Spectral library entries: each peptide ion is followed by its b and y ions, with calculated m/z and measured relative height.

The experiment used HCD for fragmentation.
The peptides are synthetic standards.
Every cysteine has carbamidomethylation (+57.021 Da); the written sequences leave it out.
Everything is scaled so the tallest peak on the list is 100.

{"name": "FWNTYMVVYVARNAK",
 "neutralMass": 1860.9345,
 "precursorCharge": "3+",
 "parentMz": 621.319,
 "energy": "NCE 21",
 "peaks": {"147.113": [1, "y1"], "334.155": [28, "b2"], "448.198": [3, "b3"], "549.246": [1, "b4"], "575.824": [4, "y10^2+"], "657.355": [8, "y11^2+"], "707.879": [13, "y12^2+"], "712.309": [1, "b5"], "764.901": [100, "y13^2+"], "821.463": [2, "y7"], "857.940": [16, "y14^2+"]}}

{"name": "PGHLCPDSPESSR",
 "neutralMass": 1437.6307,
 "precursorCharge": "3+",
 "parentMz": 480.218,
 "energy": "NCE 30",
 "peaks": {"155.081": [4, "b2"], "175.119": [7, "y1"], "262.151": [4, "y2"], "283.131": [15, "b5^2+"], "288.143": [78, "y5^2+"], "292.140": [26, "b3"], "331.658": [12, "b6^2+"], "331.659": [12, "y6^2+"], "349.183": [32, "y3"], "389.171": [33, "b7^2+"], "389.172": [33, "y7^2+"], "405.224": [21, "b4"], "432.687": [14, "b8^2+"], "437.699": [21, "y8^2+"], "478.226": [39, "y4"], "481.213": [1, "b9^2+"], "517.714": [5, "y9^2+"], "565.255": [43, "b5"], "575.278": [100, "y5"], "662.308": [44, "b6"], "662.310": [44, "y6"], "777.335": [24, "b7"], "777.337": [24, "y7"], "864.367": [15, "b8"], "874.390": [13, "y8"]}}

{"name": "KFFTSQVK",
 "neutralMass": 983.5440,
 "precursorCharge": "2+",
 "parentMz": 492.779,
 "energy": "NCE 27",
 "peaks": {"147.113": [14, "y1"], "246.181": [5, "y2"], "276.171": [11, "b2"], "355.198": [1, "y6^2+"], "374.240": [1, "y3"], "419.727": [1, "b7^2+"], "423.239": [3, "b3"], "428.732": [1, "y7^2+"], "461.272": [8, "y4"], "524.287": [2, "b4"], "562.320": [19, "y5"], "709.388": [81, "y6"], "739.377": [7, "b6"], "838.446": [12, "b7"], "856.456": [100, "y7"]}}

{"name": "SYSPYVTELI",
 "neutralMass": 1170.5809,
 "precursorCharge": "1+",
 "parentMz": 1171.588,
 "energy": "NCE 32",
 "peaks": {"251.103": [56, "b2"], "338.135": [80, "b3"], "435.187": [45, "b4"], "598.251": [100, "b5"], "697.319": [97, "b6"]}}

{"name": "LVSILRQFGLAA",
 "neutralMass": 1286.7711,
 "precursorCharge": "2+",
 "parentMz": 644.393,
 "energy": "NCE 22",
 "peaks": {"161.092": [57, "y2"], "213.160": [50, "b2"], "274.176": [9, "y3"], "300.192": [12, "b3"], "331.198": [17, "y4"], "413.276": [7, "b4"], "478.266": [7, "y5"], "479.298": [2, "b8^2+"], "494.801": [1, "y9^2+"], "507.808": [32, "b9^2+"], "526.360": [6, "b5"], "538.317": [15, "y10^2+"], "564.350": [100, "b10^2+"], "587.851": [3, "y11^2+"], "599.869": [98, "b11^2+"], "606.325": [5, "y6"], "682.461": [8, "b6"], "762.426": [21, "y7"], "810.520": [10, "b7"], "875.510": [24, "y8"], "957.588": [27, "b8"], "988.594": [9, "y9"], "1014.609": [34, "b9"], "1075.626": [70, "y10"], "1127.693": [50, "b10"], "1174.694": [2, "y11"]}}

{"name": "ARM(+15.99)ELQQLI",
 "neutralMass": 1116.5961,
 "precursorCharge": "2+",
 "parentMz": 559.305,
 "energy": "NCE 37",
 "peaks": {"132.102": [31, "y1"], "228.146": [7, "b2"], "245.186": [28, "y2"], "252.615": [12, "b4^2+"], "309.157": [20, "b5^2+"], "373.187": [17, "b6^2+"], "437.216": [7, "b7^2+"], "504.223": [82, "b4"], "617.308": [100, "b5"], "745.366": [95, "b6"], "873.425": [78, "b7"], "986.509": [7, "b8"]}}

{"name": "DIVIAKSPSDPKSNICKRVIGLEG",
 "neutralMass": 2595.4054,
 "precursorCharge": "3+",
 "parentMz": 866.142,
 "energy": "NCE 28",
 "peaks": {"229.118": [26, "b2"], "328.187": [43, "b3"], "441.271": [17, "b4"], "512.308": [11, "b5"], "673.366": [5, "y12^2+"], "727.435": [11, "b7"], "737.414": [3, "y13^2+"], "785.940": [100, "y14^2+"], "843.454": [3, "y15^2+"], "927.493": [2, "b17^2+"], "935.496": [35, "y17^2+"], "979.012": [40, "y18^2+"], "1005.544": [3, "b18^2+"], "1026.547": [29, "b10"], "1031.567": [7, "y9"], "1043.060": [25, "y19^2+"], "1078.578": [31, "y20^2+"], "1135.120": [17, "y21^2+"], "1184.655": [5, "y22^2+"], "1345.726": [4, "y12"]}}

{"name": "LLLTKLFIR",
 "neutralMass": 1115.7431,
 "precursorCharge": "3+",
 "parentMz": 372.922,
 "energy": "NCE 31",
 "peaks": {"175.119": [19, "y1"], "218.139": [1, "y3^2+"], "227.175": [17, "b2"], "288.203": [9, "y2"], "338.729": [17, "y5^2+"], "389.253": [17, "y6^2+"], "435.271": [48, "y3"], "445.795": [12, "y7^2+"], "502.337": [7, "y8^2+"], "548.355": [100, "y4"], "676.450": [55, "y5"], "777.498": [66, "y6"], "890.582": [6, "y7"]}}

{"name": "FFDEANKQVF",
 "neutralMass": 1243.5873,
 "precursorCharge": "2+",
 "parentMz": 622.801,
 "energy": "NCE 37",
 "peaks": {"166.086": [100, "y1"], "265.155": [13, "y2"], "295.144": [34, "b2"], "410.171": [33, "b3"], "521.308": [12, "y4"], "539.214": [10, "b4"], "610.251": [12, "b5"], "724.294": [14, "b6"], "852.389": [9, "b7"], "950.458": [6, "y8"], "980.447": [38, "b8"]}}